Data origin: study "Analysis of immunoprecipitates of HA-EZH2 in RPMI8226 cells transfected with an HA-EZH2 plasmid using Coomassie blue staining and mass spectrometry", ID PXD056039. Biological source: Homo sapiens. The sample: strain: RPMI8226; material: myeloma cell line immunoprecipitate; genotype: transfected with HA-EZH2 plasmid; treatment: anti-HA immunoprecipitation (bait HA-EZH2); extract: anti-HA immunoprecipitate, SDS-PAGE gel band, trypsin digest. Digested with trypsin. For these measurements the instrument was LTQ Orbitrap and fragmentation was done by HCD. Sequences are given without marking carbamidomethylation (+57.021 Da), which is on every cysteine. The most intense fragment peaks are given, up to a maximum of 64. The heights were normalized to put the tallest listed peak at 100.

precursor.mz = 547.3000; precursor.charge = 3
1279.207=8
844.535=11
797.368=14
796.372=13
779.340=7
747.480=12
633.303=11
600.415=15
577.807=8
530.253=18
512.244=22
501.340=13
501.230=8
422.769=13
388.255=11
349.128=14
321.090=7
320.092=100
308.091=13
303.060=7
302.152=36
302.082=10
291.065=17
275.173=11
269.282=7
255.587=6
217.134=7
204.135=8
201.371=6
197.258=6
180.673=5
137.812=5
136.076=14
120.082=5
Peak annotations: 204.135 y2 +GK, 275.173 y3 +A, 388.255 y4 +I, 501.340 y5 +I, 600.415 y6 +V, 747.480 y7 +F, 844.535 y8 +P, 422.769 y8++, 633.303 b6, 796.372 b7 +Y, 779.340 b7-NH3, 512.244 b9-NH3++, 120.082 Imm-F, 136.076 Imm-Y, 797.368 b7 iso1
Best hit: DANKFGYPFVIIAGK
Estimated confidence: confident, 99%
Next best: none in contention
Mods: none | Calculated monoisotopic mass: 1638.8770 Da | Precursor error: +0.7 ppm | Explained intensity: 38% | Cleavages seen: 8 of 14 | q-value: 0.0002 | Organism: Homo sapiens | Measured neutral mass: 1638.878 Da